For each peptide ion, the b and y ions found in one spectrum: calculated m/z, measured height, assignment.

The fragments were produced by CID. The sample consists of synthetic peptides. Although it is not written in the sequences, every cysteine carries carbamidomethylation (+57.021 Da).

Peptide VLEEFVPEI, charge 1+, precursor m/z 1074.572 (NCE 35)
342.202[1] [b3+]
358.197[4] [y3+]
457.266[7] [y4+]
471.245[4] [b4+]
604.334[7] [y5+]
618.313[14] [b5+]
717.382[100] [b6+]
733.377[1] [y6+]
814.435[1] [b7+]
862.419[1] [y7+]
943.477[5] [b8+]
975.503[1] [y8+]

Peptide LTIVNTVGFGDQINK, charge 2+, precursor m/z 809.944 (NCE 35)
261.156[5] [y2+]
328.223[3] [b3+]
374.240[4] [y3+]
411.211[1] [y7++]
427.292[6] [b4+]
502.298[6] [y4+]
541.334[4] [b5+]
596.801[1] [y11++]
617.325[7] [y5+]
642.382[5] [b6+]
646.336[3] [y12++]
674.347[33] [y6+]
702.878[7] [y13++]
741.451[12] [b7+]
753.402[2] [y14++]
798.472[2] [b8+]
821.415[17] [y7+]
878.437[100] [y8+]
945.540[6] [b9+]
977.505[25] [y9+]
1002.562[2] [b10+]
1078.553[18] [y10+]
1117.589[5] [b11+]
1192.596[36] [y11+]
1245.647[4] [b12+]
1291.664[12] [y12+]
1358.731[9] [b13+]
1404.748[3] [y13+]
1472.774[7] [b14+]
1505.796[1] [y14+]

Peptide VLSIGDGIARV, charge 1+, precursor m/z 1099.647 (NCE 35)
345.224[1] [y3+]
413.276[1] [b4+]
458.309[1] [y4+]
470.297[1] [b5+]
515.330[100] [y5+]
585.324[1] [b6+]
630.357[1] [y6+]
642.346[1] [b7+]
687.378[1] [y7+]
755.430[1] [b8+]
800.462[3] [y8+]
826.467[1] [b9+]
887.495[3] [y9+]
982.568[16] [b10+]
1000.579[90] [y10+]

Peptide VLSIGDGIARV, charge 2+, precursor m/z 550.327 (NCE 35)
213.160[26] [b2+]
258.169[1] [y5++]
274.187[8] [y2+]
315.682[1] [y6++]
345.224[24] [y3+]
400.735[2] [y8++]
413.276[5] [b4+]
458.309[6] [y4+]
470.297[4] [b5+]
491.788[61] [b10++]
500.793[10] [y10++]
515.330[22] [y5+]
585.324[6] [b6+]
630.357[23] [y6+]
642.346[2] [b7+]
687.378[98] [y7+]
755.430[5] [b8+]
800.462[23] [y8+]
826.467[3] [b9+]
887.495[100] [y9+]
982.568[2] [b10+]
1000.579[2] [y10+]